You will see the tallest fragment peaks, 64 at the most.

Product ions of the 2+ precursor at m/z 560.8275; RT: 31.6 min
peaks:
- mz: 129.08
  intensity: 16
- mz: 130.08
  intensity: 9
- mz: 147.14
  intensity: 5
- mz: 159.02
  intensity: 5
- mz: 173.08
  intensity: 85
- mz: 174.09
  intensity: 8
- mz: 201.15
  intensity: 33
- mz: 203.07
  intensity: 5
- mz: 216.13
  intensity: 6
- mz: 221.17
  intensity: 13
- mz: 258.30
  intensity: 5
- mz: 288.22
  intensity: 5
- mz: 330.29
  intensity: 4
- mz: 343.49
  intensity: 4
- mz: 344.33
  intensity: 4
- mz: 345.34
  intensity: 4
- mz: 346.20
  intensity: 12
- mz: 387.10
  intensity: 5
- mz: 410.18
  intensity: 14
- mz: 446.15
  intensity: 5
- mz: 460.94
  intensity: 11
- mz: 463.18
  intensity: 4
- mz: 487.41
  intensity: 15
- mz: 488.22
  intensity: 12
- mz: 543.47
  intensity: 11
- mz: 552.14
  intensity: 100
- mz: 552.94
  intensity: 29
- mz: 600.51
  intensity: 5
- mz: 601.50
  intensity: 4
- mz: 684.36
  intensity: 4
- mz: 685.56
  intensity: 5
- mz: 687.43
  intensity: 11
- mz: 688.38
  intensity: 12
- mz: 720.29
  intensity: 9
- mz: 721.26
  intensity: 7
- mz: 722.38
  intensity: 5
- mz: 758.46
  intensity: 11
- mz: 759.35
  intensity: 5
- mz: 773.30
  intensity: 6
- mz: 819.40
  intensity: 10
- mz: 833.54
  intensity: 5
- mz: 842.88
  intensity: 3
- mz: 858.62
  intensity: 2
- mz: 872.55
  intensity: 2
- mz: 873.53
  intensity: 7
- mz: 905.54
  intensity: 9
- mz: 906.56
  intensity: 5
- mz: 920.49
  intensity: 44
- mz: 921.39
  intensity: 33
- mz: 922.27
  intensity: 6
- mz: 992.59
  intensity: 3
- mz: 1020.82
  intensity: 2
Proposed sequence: QSFASLALRK
Match confidence: 99%
Mods: none; Calculated mass: 1119.6400 Da; Intensity explained: 33%; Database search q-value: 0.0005; Taxon: Mus musculus; Order taken from the database: A7-R9
Matched peaks: y1-H2O 129.08, y1 147.14, b2 216.13, b3-NH3 346.20, y4 487.41, prec-H2O^2 552.14, y5 600.51, y6 687.43, b7-NH3 688.38, y7 758.46, y7 13C 759.35, y8 905.54, y8 13C 906.56, y9 992.59

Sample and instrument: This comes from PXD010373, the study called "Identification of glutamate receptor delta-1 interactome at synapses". The specimen is from Mus musculus. Recorded for this sample: strain: Swiss; material: brain synaptic membrane fraction; time: postnatal day 15; extract: immunoprecipitation, on-bead tryptic digest. The protein sample was treated with trypsin for digestion. These are HCD spectra acquired on Orbitrap Fusion Lumos. Fragment m/z values are accurate only to about 0.5.